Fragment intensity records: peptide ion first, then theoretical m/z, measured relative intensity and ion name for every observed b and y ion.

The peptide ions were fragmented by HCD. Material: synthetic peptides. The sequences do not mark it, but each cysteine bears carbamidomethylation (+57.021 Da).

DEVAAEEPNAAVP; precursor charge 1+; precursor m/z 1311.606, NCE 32
245.077; 54.6 "b2"
344.145; 98.3 "b3"
415.182; 100.0 "b4"
486.219; 72.8 "b5"
568.309; 28.9 "y6"
615.262; 82.6 "b6"
744.305; 74.8 "b7"
955.400; 6.3 "b9"
1026.438; 42.5 "b10"
1097.475; 28.5 "b11"

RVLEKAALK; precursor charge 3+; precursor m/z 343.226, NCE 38
147.113; 100.0 "y1"
256.177; 80.6 "b2"
260.197; 40.9 "y2"
331.234; 19.0 "y3"
349.221; 19.3 "b6++"
369.261; 65.5 "b3"
402.271; 29.4 "y4"
498.303; 51.8 "b4"
626.398; 29.2 "b5"

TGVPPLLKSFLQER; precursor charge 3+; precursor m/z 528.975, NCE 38
159.076; 53.1 "b2"
175.119; 69.9 "y1"
258.145; 15.5 "b3"
304.162; 8.2 "y2"
432.220; 18.0 "y3"
454.253; 12.8 "y7++"
510.795; 16.8 "y8++"
545.304; 23.3 "y4"
567.338; 16.9 "y9++"
615.864; 69.2 "y10++"
664.390; 100.0 "y11++"
692.373; 28.6 "y5"
779.405; 86.1 "y6"
893.545; 6.6 "b9"
907.500; 50.3 "y7"
1020.584; 33.6 "y8"
1133.668; 15.5 "y9"
1230.720; 21.0 "y10"

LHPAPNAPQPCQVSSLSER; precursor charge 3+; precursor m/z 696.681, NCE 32
175.119; 8.9 "y1"
251.150; 39.3 "b2"
304.162; 1.7 "y2"
315.672; 4.8 "b6++"
348.203; 2.2 "b3"
351.190; 10.4 "b7++"
391.194; 10.3 "y3"
399.716; 6.9 "b8++"
419.240; 17.2 "b4"
463.746; 3.4 "b9++"
504.278; 5.1 "y4"
533.253; 8.1 "y9++"
581.780; 63.1 "y10++"
591.310; 13.2 "y5"
630.336; 18.2 "b6"
656.317; 2.2 "b12++"
678.342; 58.1 "y6"
694.335; 6.5 "y12++"
701.373; 79.8 "b7"
777.410; 32.7 "y7"
798.426; 4.8 "b8"
835.402; 6.6 "y15++"
905.469; 31.5 "y8"
926.484; 46.4 "b9"
1065.499; 14.5 "y9"
1162.552; 100.0 "y10"
1290.611; 4.0 "y11"
1387.663; 6.0 "y12"

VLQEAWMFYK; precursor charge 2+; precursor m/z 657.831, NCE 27
147.113; 15.1 "y1"
213.160; 58.6 "b2"
310.176; 25.2 "y2"
341.218; 24.3 "b3"
387.686; 3.3 "y5++"
423.204; 2.2 "y6++"
457.245; 33.5 "y3"
470.261; 7.9 "b4"
541.298; 5.8 "b5"
551.755; 21.6 "y8++"
588.285; 46.0 "y4"
608.297; 11.2 "y9++"
774.364; 40.4 "y5"
845.401; 54.2 "y6"
858.418; 1.8 "b7"
974.444; 89.5 "y7"
1102.503; 100.0 "y8"
1215.587; 14.6 "y9"

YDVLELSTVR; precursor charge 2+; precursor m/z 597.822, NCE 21
175.119; 6.0 "y1"
274.187; 4.6 "y2"
279.098; 56.7 "b2"
375.235; 15.1 "y3"
378.166; 74.1 "b3"
409.243; 1.7 "y7++"
458.777; 17.3 "y8++"
462.267; 47.4 "y4"
491.250; 24.3 "b4"
575.351; 62.0 "y5"
620.293; 27.4 "b5"
704.394; 100.0 "y6"
733.377; 15.2 "b6"
817.478; 92.0 "y7"
820.409; 4.7 "b7"
916.546; 45.1 "y8"
921.456; 0.5 "b8"
1020.525; 0.6 "b9"
1031.573; 10.1 "y9"